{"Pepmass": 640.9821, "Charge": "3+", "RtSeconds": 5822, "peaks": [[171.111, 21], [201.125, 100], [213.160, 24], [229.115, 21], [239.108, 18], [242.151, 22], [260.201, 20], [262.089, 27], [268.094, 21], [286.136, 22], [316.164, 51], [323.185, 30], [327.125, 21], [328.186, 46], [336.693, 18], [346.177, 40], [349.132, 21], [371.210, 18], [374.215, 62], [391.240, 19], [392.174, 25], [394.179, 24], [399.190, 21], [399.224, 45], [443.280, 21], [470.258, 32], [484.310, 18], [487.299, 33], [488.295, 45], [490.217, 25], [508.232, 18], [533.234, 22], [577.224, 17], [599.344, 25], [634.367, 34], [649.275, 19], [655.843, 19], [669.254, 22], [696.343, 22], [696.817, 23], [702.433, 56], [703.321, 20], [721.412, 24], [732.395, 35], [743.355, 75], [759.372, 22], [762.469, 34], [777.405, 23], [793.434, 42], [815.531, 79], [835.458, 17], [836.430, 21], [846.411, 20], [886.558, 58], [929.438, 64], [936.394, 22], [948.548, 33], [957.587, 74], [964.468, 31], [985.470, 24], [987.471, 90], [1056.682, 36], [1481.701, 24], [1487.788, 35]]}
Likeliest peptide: DGEGGLPAFLENSFIGAAR
Confidence: 90%
Other candidates: none
Modifications: none
Molecular formula: C85H129N23O28
Monoisotopic mass: 1919.9377 Da
Precursor mass error: -6.9 ppm
Intensity explained: 11%
Bond coverage: 6 of 18
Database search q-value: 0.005
What each peak is: 374.215 = y4, 487.299 = y5, 634.367 = y6, 721.412 = y7, 835.458 = y8, 964.468 = y9, 1487.788 = y14-H2O

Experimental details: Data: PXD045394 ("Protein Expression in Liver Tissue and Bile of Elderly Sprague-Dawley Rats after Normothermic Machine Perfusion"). The sample under study is from Rattus norvegicus. Sample details: strain: Sprague-Dawley; material: liver tissue. Protease: trypsin. Analysis was carried out on impact II.